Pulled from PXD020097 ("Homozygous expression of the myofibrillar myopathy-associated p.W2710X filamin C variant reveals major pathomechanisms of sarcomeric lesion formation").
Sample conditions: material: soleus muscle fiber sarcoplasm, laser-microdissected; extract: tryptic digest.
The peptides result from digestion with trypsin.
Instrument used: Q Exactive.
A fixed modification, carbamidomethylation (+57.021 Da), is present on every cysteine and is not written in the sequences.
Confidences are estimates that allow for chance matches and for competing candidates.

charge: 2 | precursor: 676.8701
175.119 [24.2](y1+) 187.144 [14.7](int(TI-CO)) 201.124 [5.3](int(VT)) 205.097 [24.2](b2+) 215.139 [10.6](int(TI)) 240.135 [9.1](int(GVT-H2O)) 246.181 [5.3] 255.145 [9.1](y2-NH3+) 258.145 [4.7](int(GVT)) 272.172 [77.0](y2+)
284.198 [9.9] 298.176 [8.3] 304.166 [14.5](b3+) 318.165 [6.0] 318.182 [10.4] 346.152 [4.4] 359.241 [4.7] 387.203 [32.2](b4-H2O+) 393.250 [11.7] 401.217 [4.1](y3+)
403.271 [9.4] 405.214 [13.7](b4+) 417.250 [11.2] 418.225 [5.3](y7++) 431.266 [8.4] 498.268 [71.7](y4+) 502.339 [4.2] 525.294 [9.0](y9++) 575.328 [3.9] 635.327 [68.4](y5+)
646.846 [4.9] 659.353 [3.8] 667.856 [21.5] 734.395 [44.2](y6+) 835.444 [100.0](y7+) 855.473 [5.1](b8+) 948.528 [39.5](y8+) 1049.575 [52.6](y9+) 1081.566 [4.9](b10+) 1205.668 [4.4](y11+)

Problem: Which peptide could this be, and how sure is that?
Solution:
  FGVTITVHPEPR (high)